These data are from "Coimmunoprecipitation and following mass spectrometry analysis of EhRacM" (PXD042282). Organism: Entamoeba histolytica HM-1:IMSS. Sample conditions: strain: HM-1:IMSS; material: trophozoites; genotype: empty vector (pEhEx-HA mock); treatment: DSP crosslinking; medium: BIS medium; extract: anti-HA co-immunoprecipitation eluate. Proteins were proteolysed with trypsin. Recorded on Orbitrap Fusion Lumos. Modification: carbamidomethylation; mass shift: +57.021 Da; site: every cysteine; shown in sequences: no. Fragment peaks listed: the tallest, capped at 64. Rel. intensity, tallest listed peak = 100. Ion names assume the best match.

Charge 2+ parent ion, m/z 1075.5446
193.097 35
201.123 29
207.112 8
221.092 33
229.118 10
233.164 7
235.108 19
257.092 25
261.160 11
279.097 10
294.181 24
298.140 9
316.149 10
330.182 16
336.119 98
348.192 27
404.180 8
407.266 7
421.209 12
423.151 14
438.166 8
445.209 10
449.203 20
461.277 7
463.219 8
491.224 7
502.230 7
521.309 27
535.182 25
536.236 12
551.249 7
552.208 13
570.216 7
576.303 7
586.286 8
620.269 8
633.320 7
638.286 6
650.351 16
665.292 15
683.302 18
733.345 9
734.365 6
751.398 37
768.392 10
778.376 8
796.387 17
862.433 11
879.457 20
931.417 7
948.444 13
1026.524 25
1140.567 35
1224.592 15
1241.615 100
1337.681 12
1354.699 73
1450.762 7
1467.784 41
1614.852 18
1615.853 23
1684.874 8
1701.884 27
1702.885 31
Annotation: 1241.615 [y10] | 336.119 [b3] | 1354.699 [y11] | 1467.784 [y12] | 751.398 [y6] | 193.097 [a2] | 1140.567 [y9] | 221.092 [b2] | 1702.885 [y14 isotope] | 201.123 [int(IS)] | 521.309 [y4] | 348.192 [int(ISF)] | 1701.884 [y14] | 1026.524 [y8] | 294.181 [y2] | 1615.853 [y13 isotope] | 449.203 [b4] | 879.457 [y7] | 235.108 [int(SF)] | 1614.852 [y13] | 683.302 [b6] | 796.387 [b7] | 650.351 [y5] | 330.182 [int(ISF-H2O)] | 665.292 [b6-H2O] | 1224.592 [y10-NH3] | 1337.681 [y11-NH3] | 421.209 [a4] | 536.236 [b5] | 261.160 [int(FL)] | 862.433 [y7-NH3] | 279.097 [int(YD)] | 229.118 [int(DI)] | 316.149 [int(DIS)] | 768.392 [a7] | 298.140 [int(DIS-H2O)] | 207.112 [int(SF-CO)] | 463.219 [int(DISF)] | 778.376 [b7-H2O] | 461.277 [int(ISFL)] | 407.266 [y3] | 1450.762 [y12-NH3] | 633.320 [y5-NH3] | 233.164 [int(FL-CO)] | 491.224 [int(TNFQ)] | 734.365 [y6-NH3]
Top candidate: GYDISFLITNFQTENLFK
How sure: near certain
Other possibilities: -
Modifications: none
Calculated mass: 2149.0732 Da
Precursor error: +0.7 ppm
Explained intensity: 84%
Bond coverage: 15 of 17
Source protein: Actin-related protein 2/3 complex subunit 4 (EHI_030820, C4LSV0)
Protein positions: 123-140
Protein's organism: Entamoeba histolytica
Neutral mass: 2149.075 Da
Order not shown by the fragments: G1-Y2, F17-K18